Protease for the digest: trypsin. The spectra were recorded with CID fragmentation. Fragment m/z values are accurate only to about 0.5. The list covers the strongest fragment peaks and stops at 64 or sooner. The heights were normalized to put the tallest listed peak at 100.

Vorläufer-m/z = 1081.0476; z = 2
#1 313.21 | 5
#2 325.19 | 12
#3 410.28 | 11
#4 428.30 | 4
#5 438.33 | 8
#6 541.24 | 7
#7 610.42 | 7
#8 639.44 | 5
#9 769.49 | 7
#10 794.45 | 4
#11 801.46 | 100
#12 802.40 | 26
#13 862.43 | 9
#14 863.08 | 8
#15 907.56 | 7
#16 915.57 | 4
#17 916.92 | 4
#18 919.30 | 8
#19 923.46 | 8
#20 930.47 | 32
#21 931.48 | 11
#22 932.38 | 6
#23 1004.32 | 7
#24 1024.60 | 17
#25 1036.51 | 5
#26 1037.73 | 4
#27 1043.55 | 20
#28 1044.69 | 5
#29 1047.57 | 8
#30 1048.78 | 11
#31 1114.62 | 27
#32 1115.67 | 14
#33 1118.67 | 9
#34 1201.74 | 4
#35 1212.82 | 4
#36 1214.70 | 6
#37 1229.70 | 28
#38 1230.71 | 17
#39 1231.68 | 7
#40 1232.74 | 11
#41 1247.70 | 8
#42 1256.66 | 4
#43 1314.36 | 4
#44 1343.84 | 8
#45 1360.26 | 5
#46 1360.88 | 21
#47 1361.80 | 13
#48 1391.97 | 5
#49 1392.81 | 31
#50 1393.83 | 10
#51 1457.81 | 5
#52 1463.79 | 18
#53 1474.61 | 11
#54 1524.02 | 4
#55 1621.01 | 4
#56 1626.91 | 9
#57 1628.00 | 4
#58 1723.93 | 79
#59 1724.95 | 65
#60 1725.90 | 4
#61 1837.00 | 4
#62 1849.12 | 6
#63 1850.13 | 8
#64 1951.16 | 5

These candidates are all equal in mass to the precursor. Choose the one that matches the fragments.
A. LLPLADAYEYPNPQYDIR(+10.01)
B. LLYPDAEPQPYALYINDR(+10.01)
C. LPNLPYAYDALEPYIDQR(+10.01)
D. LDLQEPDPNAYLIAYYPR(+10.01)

LPNLPYAYDALEPYIDQR(+10.01), choice C.

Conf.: confident, 99%
Fragment ions:
313.21	y2
428.30	y3
541.24	y4
801.46	y6
930.47	y7
1043.55	y8
1114.62	y9
1229.70	y10
1392.81	y11
1463.79	y12
1626.91	y13
1723.93	y14
862.43	y14++
1837.00	y15
919.30	y15++
1951.16	y16
1024.60	y17++
325.19	b3
438.33	b4
769.49	b7
1047.57	b9
1118.67	b10
1360.88	b12
1457.81	b13
1621.01	b14
1849.12	b16
1212.82	y10-NH3
915.57	b8-NH3
1214.70	b11-NH3
1343.84	b12-NH3
410.28	a4 or y3-H2O
802.40	y6 iso1
931.48	y7 iso1
1044.69	y8 iso1
1115.67	y9 iso1
1230.71	y10 iso1
1361.80	b12 iso1
1393.83	y11 iso1
1628.00	y13 iso1
1724.95	y14 iso1
1850.13	b16 iso1